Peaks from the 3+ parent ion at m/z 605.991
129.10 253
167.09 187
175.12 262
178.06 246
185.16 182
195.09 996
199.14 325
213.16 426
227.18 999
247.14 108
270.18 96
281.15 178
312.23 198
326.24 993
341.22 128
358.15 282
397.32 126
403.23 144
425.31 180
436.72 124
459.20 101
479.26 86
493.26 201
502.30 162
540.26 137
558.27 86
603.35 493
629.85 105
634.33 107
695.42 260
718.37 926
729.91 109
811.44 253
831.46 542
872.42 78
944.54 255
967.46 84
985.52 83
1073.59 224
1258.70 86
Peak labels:
y1	175.12
y3	403.23
y4	502.30
y5	603.35
y6	718.37
y7	831.46
y8	944.54
y9	1073.59
y11	1258.70
y11++	629.85
y13++	729.91
y14++	811.44
b2	195.09
b3	358.15
b4	459.20
b5	558.27
b8	872.42
b8++	436.72
b9	985.52
b9++	493.26
b5-H2O	540.26
a2	167.09
int. VL-CO	185.16
int. VL	213.16
int. LI	227.18
Suggested sequence: GHYTVGKELIDTVLDR
Assignment confidence: 0.99
Modifications: none; Explained intensity: 69%; Bonds covered: 12 of 15

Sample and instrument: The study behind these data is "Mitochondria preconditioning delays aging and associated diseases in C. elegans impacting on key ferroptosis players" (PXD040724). Organism: Caenorhabditis elegans. The proteins had been digested by trypsin. For these measurements the instrument was Q Exactive.